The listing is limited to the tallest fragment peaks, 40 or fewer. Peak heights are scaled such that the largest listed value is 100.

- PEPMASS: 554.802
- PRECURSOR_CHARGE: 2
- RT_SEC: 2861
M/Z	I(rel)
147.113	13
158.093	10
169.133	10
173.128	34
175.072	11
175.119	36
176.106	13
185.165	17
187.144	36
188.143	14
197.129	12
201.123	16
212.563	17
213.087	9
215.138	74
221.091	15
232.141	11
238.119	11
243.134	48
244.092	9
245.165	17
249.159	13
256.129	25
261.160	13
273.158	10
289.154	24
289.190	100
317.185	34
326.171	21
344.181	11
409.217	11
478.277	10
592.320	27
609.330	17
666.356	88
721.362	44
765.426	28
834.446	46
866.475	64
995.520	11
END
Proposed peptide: LETVGSIFSR
Chance of being right: 99%
Elemental formula: C49H81N13O16
Bonds covered: 7 of 9
Residues the ladder does not order: S6-I7, F8-S9
Fragment ions: y1 175.119, y3 409.217, y5 609.330, y6 666.356, y7 765.426, y8 866.475, y9 995.520, b2 243.134, b3 344.181, y1-NH3 158.093, b3-H2O 326.171, a2 215.138, internal TV-CO 173.128, internal TV 201.123, internal IF 261.160

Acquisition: Derived from Homo sapiens. Conditions of this sample: strain: A549; material: cells; extract: streptavidin pull-down of biotinylated proteins. Protein cleavage by trypsin. Acquisition: HCD on Q Exactive HF.